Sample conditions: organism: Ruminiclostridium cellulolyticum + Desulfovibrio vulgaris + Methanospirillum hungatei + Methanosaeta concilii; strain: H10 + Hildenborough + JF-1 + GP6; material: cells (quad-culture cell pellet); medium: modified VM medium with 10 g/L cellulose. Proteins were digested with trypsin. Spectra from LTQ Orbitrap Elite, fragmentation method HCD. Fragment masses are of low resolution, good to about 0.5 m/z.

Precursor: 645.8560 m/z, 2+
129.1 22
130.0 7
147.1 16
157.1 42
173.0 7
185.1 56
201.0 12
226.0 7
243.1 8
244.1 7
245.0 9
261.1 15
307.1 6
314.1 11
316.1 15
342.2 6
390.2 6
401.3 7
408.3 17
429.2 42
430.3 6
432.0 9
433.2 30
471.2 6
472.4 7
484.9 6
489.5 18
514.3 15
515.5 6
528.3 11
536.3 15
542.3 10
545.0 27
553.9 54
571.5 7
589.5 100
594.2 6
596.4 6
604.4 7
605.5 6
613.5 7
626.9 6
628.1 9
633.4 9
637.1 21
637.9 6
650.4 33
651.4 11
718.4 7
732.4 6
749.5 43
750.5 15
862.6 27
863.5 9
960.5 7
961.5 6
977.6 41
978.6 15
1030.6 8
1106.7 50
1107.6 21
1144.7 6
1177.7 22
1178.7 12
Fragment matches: 129.1 y1-H2O | 147.1 y1 | 157.1 a2 | 185.1 b2 | 243.1 y2-H2O | 261.1 y2 | 314.1 b3 | 390.2 y3-H2O | 401.3 a4 | 408.3 y3 | 429.2 b4 | 430.3 b4 isotope | 432.0 y7++ | 489.5 y8++ | 514.3 a5 | 536.3 y4 | 542.3 b5 | 545.0 y9-H2O++ | 553.9 y9++ | 589.5 y10++ | 613.5 a6 | 633.4 y5-NH3 | 637.1 precursor-H2O++ | 650.4 y5 | 651.4 y5 isotope | 732.4 y6-NH3 | 749.5 y6 | 750.5 y6 isotope | 862.6 y7 | 863.5 y7 isotope | 960.5 y8-NH3 | 977.6 y8 | 978.6 y8 isotope | 1030.6 b9 | 1106.7 y9 | 1107.6 y9 isotope | 1144.7 b10 | 1177.7 y10 | 1178.7 y10 isotope
Peptide matches:
1. IAEDIVNKFNK, probability 0.99
Elemental formula: C58H95N15O18; Precursor mass error: -0.4 ppm; Explained intensity: 81%; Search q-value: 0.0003; Stretches of unproven order: none